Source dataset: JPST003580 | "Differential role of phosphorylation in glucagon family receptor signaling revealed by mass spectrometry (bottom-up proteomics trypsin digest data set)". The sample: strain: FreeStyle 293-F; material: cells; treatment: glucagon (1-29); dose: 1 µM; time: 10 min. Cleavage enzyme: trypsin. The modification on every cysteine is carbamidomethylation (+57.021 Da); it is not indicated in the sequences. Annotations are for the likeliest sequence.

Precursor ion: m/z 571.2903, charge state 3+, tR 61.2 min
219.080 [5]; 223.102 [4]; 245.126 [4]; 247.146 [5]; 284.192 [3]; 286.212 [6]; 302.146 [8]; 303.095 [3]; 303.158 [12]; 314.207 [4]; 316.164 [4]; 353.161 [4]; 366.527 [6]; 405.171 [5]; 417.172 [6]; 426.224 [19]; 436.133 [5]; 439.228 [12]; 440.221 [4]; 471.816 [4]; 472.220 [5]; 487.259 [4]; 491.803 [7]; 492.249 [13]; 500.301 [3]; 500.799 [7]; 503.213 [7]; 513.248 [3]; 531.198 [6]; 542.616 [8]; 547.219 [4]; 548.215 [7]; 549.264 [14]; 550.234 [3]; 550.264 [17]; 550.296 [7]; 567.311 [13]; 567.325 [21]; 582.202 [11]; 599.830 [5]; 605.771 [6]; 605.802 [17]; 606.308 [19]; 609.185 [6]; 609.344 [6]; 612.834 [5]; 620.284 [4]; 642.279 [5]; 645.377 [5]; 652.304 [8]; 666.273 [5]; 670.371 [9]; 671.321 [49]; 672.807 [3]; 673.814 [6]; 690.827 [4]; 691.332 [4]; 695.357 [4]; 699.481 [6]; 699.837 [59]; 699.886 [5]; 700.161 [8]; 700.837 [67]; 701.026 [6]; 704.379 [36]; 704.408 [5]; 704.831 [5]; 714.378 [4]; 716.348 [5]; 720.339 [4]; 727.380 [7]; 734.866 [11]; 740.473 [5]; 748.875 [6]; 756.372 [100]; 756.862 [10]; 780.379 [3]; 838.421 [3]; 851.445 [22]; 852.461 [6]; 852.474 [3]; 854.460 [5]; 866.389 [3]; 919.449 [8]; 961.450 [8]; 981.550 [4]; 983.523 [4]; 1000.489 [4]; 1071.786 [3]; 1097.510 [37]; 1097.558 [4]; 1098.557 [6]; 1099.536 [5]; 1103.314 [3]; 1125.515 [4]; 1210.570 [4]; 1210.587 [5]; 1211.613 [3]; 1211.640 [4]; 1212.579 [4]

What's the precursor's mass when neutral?
1710.849 Da, calculated as (m/z − 1.00728) × 3.

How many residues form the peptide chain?
14 amino acid residues.

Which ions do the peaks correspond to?
439.228 y3 | 567.325 y4 | 704.379 y5 | 851.445 y6 | 426.224 y6^2 | 1097.510 y8 | 549.264 y8^2 | 1210.587 y9 | 605.802 y9^2 | 671.321 y10^2 | 699.837 y11^2 | 756.372 y12^2 | 314.207 b3 | 550.296 y4-NH3 | 690.827 y11-H2O^2 | 286.212 a3 | 284.192 int IIG | 531.198 int DMFH | 606.308 y9^2 iso1 | 691.332 y11-H2O^2 iso1

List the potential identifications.
SIIGMIDMFHKYTR (0.99)

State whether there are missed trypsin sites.
1; cleavage was missed after K11.

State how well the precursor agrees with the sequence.
theoretical_mz=571.2935; error=-5.5 ppm.

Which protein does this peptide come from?
Protein S100-A7 (S100A7, P31151), residues 9 to 22.